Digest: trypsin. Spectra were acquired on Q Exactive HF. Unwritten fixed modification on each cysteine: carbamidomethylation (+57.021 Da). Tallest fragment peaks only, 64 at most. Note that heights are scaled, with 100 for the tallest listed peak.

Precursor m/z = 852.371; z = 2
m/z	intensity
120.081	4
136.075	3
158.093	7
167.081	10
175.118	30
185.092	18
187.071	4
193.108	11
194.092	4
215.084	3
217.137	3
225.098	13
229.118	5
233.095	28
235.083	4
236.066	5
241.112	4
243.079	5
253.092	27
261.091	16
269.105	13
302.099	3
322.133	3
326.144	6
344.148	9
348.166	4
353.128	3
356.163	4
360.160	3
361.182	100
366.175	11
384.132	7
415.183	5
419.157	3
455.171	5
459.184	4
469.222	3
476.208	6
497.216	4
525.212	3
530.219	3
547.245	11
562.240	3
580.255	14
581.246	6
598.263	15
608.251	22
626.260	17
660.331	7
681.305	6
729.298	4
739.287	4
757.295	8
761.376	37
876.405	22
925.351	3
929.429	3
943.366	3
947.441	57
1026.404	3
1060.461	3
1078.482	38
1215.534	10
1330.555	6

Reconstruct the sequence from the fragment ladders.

The precursor appears at m/z 852.371 with charge 2+; its neutral mass is 1702.727 Da.

y series, read from the C-terminus, starting from water plus a proton (19.018):
y1 175.118: +156.100 = R
y? 361.182: +186.064 = a mass that would fit W, or A + D, or E + G
y? 476.208: +115.026 = D
y? 547.245: +71.037 = A
y? 660.331: +113.086 = L/I
y? 761.376: +101.045 = T
y? 876.405: +115.029 = D
y? 947.441: +71.036 = A
y? 1078.482: +131.041 = M
y? 1215.534: +137.052 = H
y? 1330.555: +115.021 = D
MH+ exceeds the last y ion by 373.18, corresponding to residues not identified by this step

Reading the b ions from the N-terminus, with a proton (1.007) as the start:
b2 261.091: +260.084 = a mass that would fit E + M
b? 626.260: +365.169 = residues not identified by this step
b? 757.295: +131.035 = M
b? 943.366: +186.071 = a mass that would fit W, or A + D, or E + G

Across the two ladders, b 261.091 to the complement of y 1330.555: 113.10 = L/I

Putting the steps together: (260.084 Da)LDHMADTLAD(186.064 Da)R. This is not a full sequence. L = Leu or Ile.

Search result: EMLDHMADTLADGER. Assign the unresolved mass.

260.084 Da is EM, whose residues add up to 260.083.
186.064 Da is GE, whose residues add up to 186.064.
Whole peptide: calculated 1702.729 Da, measured 1702.727.

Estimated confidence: 99%
Peak labels: 158.093 y1-NH3 | 175.118 y1 | 187.071 int AD | 225.098 int DH-CO | 229.118 int LD | 233.095 a2 | 241.112 int HM-CO | 243.079 b2-H2O | 253.092 int DH | 261.091 b2 | 269.105 int HM | 302.099 int DGE | 356.163 b3-H2O | 360.160 int MLD | 361.182 y3 | 366.175 int LDH | 384.132 int DHM | 419.157 int MADT | 455.171 int DHMA | 459.184 y4-NH3 | 476.208 y4 | 497.216 int MLDH | 530.219 y5-NH3 | 547.245 y5 | 598.263 a5 | 608.251 b5-H2O | 626.260 b5 | 660.331 y6 | 739.287 b6-H2O | 757.295 b6 | 761.376 y7 | 876.405 y8 | 925.351 b8-H2O | 929.429 y9-H2O | 943.366 b8 | 947.441 y9 | 1026.404 b9-H2O | 1060.461 y10-H2O | 1078.482 y10 | 1215.534 y11 | 1330.555 y12